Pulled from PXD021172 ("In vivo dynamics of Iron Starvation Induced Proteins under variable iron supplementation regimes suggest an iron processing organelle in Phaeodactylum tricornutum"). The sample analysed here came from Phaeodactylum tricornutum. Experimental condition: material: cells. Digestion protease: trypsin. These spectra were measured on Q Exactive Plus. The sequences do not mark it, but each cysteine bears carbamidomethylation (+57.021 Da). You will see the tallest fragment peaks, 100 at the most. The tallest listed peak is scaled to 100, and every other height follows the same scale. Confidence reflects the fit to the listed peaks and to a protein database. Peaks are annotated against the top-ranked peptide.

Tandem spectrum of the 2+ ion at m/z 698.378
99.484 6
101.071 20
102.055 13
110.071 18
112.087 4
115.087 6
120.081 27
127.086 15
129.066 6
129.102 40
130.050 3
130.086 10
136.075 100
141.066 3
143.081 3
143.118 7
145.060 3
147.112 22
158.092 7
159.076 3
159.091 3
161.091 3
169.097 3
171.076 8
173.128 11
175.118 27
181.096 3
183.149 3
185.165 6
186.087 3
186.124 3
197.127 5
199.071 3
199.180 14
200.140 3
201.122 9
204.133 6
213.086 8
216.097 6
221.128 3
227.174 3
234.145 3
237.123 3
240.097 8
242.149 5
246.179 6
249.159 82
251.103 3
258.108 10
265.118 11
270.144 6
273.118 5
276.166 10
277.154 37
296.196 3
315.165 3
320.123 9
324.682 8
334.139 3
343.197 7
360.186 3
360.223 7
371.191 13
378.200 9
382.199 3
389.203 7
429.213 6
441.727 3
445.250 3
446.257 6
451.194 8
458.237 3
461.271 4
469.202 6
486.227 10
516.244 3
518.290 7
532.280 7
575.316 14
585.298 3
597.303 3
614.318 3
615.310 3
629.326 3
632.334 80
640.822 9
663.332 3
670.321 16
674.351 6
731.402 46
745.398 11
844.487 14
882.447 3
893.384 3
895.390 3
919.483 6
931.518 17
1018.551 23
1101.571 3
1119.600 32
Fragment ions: y1-H2O 129.102, y1-NH3 130.086, Y immonium 136.075, internal-GT-H2O 141.066, y1 147.112, internal-GT 159.076, internal-SL-CO 173.128, internal-SL 201.122, internal-TN 216.097, internal-YT-CO 237.123, y2 246.179, a2 249.159, internal-YT 265.118, internal-GTN 273.118, b2 277.154, internal-TNV 315.165, y3-NH3 343.197, y3 360.223, b3 378.200, internal-TSSL 389.203, y4 461.271, y5 518.290, y6 575.316, y7-H2O 614.318, y7-NH3 615.310, y7 632.334, y8 731.402, y9 844.487, y10 931.518, y11 1018.551, y12 1119.600
Assignment: LYTSSLVGGGTNVK, 99%
Mods: none; Formula: C61H102N16O21; Calculated monoisotopic mass: 1394.7405 Da; Intensity explained: 58%; Bond coverage: 12 of 13; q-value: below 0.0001; Organism: Phaeodactylum tricornutum